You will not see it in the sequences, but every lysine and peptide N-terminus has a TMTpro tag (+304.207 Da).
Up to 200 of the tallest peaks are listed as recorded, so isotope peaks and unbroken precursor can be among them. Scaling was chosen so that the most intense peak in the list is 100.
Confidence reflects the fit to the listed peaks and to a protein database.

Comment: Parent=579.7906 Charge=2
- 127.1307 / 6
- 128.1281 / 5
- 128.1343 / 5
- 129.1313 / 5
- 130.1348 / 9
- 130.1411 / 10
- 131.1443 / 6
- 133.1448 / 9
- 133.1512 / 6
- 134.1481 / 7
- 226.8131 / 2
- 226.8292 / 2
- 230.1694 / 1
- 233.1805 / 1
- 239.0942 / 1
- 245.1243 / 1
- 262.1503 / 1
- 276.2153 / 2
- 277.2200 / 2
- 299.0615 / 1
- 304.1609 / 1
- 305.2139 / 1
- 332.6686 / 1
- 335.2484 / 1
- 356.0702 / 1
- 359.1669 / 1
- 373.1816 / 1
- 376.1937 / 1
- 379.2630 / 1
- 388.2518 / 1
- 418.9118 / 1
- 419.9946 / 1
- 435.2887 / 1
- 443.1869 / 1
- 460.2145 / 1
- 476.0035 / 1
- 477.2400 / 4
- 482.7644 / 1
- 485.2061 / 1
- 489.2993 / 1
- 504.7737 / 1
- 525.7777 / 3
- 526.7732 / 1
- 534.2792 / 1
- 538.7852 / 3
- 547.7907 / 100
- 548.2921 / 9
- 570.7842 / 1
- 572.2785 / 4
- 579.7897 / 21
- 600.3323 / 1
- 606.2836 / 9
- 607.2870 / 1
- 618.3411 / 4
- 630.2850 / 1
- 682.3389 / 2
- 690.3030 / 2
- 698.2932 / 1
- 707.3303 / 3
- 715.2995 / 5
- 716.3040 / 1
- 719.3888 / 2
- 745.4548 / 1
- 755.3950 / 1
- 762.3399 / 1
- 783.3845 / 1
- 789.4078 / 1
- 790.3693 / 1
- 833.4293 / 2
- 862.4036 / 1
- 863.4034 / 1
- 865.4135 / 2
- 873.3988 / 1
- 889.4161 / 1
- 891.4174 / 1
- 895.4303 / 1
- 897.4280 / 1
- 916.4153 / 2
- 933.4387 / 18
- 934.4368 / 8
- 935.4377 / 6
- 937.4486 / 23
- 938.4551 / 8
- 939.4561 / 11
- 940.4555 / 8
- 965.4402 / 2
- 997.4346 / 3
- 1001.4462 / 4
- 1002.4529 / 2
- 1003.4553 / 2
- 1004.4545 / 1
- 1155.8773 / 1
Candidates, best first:
1. M(ox)TETNSR [0.90]
Modified residues: oxidation on M1
Molecular formula: C39[13C]7H80N12[15N]2O18S
Theoretical neutral mass: 1157.5671 Da
Error: -0.4 ppm
Bond coverage: 5 of 6
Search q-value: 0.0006
Taxon: Bdellovibrio bacteriovorus
Measured neutral mass: 1157.567 Da
Identified fragments:
262.1503 → y2+
376.1937 → y3+
477.2400 → y4+
606.2836 → y5+
707.3303 → y6+
682.3389 → b3+
783.3845 → b4+
897.4280 → b5+
245.1243 → y2-NH3+
359.1669 → y3-NH3+
460.2145 → y4-NH3+
690.3030 → y6-NH3+
489.2993 → b2-CH4SO+
618.3411 → b3-CH4SO+
719.3888 → b4-CH4SO+
833.4293 → b5-CH4SO+
755.3950 → a4+
547.7907 → prec-CH4SO++
570.7842 → prec-H2O++
579.7897 → prec++
305.2139 → tag ion
127.1307 → reporter ion
128.1281 → reporter ion
128.1343 → reporter ion
129.1313 → reporter ion
130.1348 → reporter ion
130.1411 → reporter ion
131.1443 → reporter ion
133.1448 → reporter ion
133.1512 → reporter ion
134.1481 → reporter ion
548.2921 → prec-CH4SO++ isotope
607.2870 → y5+ isotope

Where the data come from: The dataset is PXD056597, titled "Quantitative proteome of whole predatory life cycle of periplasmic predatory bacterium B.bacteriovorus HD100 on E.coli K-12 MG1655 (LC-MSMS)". Species: Bdellovibrio bacteriovorus HD100. The peptides come from proteins digested with trypsin. For these measurements the instrument was Orbitrap Fusion Lumos.